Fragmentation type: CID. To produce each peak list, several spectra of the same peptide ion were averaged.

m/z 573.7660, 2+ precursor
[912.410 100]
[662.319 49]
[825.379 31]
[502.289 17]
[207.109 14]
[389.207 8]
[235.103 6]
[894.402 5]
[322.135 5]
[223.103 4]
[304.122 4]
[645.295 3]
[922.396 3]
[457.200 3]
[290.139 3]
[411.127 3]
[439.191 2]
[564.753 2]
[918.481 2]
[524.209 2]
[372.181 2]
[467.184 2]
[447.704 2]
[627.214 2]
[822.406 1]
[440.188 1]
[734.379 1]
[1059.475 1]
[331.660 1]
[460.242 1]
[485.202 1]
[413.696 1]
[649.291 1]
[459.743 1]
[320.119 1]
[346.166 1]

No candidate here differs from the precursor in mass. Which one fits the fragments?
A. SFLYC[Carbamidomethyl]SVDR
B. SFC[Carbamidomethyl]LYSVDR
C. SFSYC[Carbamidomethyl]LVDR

Final answer: C, SFSYC[Carbamidomethyl]LVDR. Ion matches (b and y): 5 for A, 5 for B and 10 for C.

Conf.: almost certain, 99%
Explained peaks:
| m/z | ion |
|---|---|
| 290.139 | y2 +DR |
| 389.207 | y3 +V |
| 502.289 | y4 +L |
| 662.319 | y5 +C[Carbamidomethyl] |
| 331.660 | y5 2+ |
| 825.379 | y6 +Y |
| 912.410 | y7 +S |
| 1059.475 | y8 +F |
| 235.103 | b2 +SF |
| 322.135 | b3 +S |
| 372.181 | y3-NH3 |
| 645.295 | y5-NH3 |
| 894.402 | y7-H2O |
| 447.704 | y7-H2O 2+ |
| 304.122 | b3-H2O |
| 467.184 | b4-H2O |
| 627.214 | b5-H2O |
| 207.109 | a2 |
| 564.753 | parent-H2O 2+ |
| 411.127 | internal SYC[Carbamidomethyl] |
| 524.209 | internal SYC[Carbamidomethyl]L |